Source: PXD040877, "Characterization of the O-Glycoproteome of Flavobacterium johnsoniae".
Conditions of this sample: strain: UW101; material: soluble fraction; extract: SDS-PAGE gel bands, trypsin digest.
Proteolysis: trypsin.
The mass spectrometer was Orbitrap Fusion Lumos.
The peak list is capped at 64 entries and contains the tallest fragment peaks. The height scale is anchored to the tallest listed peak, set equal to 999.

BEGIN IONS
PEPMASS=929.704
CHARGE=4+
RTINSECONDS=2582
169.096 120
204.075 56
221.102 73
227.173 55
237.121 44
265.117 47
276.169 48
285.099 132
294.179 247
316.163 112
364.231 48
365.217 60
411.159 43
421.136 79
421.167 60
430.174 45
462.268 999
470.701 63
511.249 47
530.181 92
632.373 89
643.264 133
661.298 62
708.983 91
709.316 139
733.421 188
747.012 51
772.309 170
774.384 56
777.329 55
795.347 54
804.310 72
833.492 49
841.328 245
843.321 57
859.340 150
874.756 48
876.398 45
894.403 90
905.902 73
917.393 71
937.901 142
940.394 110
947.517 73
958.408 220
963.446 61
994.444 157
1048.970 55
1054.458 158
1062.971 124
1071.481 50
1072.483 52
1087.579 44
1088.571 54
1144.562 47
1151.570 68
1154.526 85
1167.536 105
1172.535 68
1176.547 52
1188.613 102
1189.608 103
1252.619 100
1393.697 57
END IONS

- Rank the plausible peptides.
  HM(ox)MNLESVITYEGTHDIHLLITGM(ox)DVTGIPAFK
Conf.: 0.95

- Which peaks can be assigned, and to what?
  294.18 is y2 | 365.22 is y3 | 462.27 is y4 | 632.37 is y6 | 733.42 is y7 | 947.52 is y9 | 1151.57 is y11 | 1252.62 is y12 | 1144.56 is y31+++ | 285.10 is b2 | 530.18 is b4 | 643.26 is b5 | 772.31 is b6 | 859.34 is b7 | 430.17 is b7++ | 958.41 is b8 | 1071.48 is b9 | 1172.54 is b10 | 937.90 is b16++ | 994.44 is b17++ | 1062.97 is b18++ | 708.98 is b18+++ | 874.76 is b23+++ | 276.17 is y2-H2O | 1087.58 is y11-CH4SO | 1188.61 is y12-CH4SO | 221.10 is b2-CH4SO | 841.33 is b7-H2O | 421.17 is b7-H2O++ | 894.40 is b8-CH4SO | 940.39 is b8-H2O | 470.70 is b8-H2O++ | 1054.46 is b9-NH3 | 1154.53 is b10-H2O | 1167.54 is b20-NH3++ | 169.10 is internal-PA | 227.17 is internal-LL | 237.12 is internal-TY-CO | 265.12 is internal-TY | 316.16 is internal-PAF | 364.23 is internal-IHL | 411.16 is internal-GTHD | 421.14 is internal-TGM(ox)D | 709.32 is b18+++ 13C | 1072.48 is b9 13C | 1189.61 is y12-CH4SO 13C

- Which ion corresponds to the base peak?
  Peak at m/z 462.268, assigned y4: the last 4 residues (PAFK), charge 1+.

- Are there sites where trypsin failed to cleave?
  Missed sites: 0.

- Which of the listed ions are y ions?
  y2, y3, y4, y6, y7, y9, y11, y12 and y31.